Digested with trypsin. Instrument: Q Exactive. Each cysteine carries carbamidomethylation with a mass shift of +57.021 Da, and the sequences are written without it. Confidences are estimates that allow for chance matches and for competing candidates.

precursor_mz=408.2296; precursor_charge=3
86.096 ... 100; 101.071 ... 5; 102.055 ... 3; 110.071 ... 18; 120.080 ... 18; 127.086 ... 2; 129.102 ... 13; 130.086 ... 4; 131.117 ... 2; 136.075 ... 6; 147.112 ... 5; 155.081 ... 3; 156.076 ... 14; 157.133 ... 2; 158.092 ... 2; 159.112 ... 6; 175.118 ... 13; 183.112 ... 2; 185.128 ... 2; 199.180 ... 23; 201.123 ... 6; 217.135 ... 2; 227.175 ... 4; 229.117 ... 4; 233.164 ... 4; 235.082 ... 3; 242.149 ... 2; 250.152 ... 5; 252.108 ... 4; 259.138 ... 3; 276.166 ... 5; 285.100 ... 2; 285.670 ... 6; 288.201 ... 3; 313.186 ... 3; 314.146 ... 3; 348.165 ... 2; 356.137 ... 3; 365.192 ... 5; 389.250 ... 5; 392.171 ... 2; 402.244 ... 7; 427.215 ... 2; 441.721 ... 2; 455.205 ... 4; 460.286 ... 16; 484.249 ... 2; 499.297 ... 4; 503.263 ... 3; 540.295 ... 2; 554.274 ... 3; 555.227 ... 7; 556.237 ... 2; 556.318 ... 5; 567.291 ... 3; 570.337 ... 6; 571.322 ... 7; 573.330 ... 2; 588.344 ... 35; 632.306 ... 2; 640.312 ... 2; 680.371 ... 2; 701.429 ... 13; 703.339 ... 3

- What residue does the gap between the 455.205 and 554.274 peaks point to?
  Here the gap is 99.069, a match for valine (V) with its residue mass of 99.068.

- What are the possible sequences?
  M(ox)HAVVLGPGLGR, probability 98%

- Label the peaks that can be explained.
  86.096 immonium L/I | 110.071 immonium H | 158.092 y1-NH3 | 175.118 y1 | 250.152 y5++ | 285.100 b2 | 356.137 b3 | 402.244 y4 | 455.205 b4 | 499.297 y5 | 554.274 b5 | 556.318 y6

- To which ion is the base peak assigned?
  Peak m/z 86.096 -> immonium L/I: the immonium ion of leucine or isoleucine.

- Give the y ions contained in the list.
  y1, y4, y5 and y6.

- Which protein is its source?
  ATP-dependent (S)-NAD(P)H-hydrate dehydratase (MEDL_22262, A0A8S3RT37), residues 131 to 142; the same sequence is also encoded elsewhere (other genes: 1).